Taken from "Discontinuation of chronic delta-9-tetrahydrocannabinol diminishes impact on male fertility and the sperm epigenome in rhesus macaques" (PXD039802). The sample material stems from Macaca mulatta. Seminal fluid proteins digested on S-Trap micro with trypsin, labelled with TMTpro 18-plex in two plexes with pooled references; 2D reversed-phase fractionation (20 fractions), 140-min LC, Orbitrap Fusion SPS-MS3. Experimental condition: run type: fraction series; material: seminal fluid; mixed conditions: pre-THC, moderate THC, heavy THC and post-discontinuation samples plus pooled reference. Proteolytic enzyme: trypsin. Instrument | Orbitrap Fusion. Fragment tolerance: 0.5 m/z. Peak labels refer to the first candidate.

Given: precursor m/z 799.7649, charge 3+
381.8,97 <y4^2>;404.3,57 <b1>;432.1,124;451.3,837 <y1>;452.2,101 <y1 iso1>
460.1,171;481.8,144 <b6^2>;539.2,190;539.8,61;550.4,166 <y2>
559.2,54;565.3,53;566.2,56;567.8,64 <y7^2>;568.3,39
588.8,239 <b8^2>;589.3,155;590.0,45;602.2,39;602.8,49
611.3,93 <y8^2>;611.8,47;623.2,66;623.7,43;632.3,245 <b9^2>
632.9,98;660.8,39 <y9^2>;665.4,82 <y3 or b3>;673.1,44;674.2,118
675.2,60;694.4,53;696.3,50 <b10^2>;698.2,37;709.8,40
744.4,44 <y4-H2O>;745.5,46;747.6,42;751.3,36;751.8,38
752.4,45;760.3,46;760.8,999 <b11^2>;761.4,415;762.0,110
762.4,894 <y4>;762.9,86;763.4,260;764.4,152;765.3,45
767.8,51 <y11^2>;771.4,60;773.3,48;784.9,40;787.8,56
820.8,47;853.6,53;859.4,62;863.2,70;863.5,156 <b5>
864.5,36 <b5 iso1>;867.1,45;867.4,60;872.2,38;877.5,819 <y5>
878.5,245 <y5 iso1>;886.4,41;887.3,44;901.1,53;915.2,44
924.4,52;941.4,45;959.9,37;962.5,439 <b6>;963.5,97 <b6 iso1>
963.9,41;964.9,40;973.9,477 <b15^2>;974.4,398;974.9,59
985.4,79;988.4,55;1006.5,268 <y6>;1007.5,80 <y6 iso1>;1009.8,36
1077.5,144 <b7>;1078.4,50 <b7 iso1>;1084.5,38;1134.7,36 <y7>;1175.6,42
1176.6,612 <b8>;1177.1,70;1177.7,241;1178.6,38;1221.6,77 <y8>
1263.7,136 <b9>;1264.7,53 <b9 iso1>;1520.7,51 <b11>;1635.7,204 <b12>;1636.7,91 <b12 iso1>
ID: (tmtpro)-VTC(cam)VVVDVSQEDPDVK(tmtpro), almost certain
Modifications: a TMTpro tag on the N-terminus, carbamidomethylation on C3 and a TMTpro tag on K16 | Formula: C91[13C]14H175N21[15N]4O35S | Monoisotopic mass: 2396.2754 Da | Backbone bonds with an ion: 11 of 15 | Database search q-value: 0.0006